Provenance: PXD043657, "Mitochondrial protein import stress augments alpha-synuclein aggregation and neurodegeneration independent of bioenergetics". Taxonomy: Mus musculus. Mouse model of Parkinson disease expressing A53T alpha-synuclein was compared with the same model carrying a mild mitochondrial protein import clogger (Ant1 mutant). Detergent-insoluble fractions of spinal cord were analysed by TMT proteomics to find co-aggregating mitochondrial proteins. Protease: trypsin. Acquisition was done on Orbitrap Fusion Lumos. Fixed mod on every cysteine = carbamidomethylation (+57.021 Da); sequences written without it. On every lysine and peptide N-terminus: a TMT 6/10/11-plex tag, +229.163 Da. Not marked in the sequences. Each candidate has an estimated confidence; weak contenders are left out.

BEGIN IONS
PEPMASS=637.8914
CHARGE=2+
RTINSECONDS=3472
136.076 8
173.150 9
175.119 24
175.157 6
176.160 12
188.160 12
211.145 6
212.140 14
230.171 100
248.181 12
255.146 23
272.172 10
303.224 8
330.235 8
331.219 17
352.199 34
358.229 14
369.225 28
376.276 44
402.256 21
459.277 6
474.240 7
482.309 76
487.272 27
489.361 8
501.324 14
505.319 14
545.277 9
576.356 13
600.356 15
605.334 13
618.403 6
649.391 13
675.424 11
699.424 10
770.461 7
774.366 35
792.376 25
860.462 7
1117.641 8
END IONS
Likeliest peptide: QEIVAEK, 99%
Modifications: only the fixed ones
Bonds covered: 6 of 6
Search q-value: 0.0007
Source protein: Coronin-1C (Coro1c, Q9WUM4)
Protein positions: 206-212
Stretches of unproven order: none
Ions assigned:
ion	m/z
y1	376.276
y2	505.319
y3	576.356
y4	675.424
y6(2+)	459.277
b1	358.229
b2	487.272
b3	600.356
b4	699.424
b5	770.461
a1	330.235
tag ion	230.171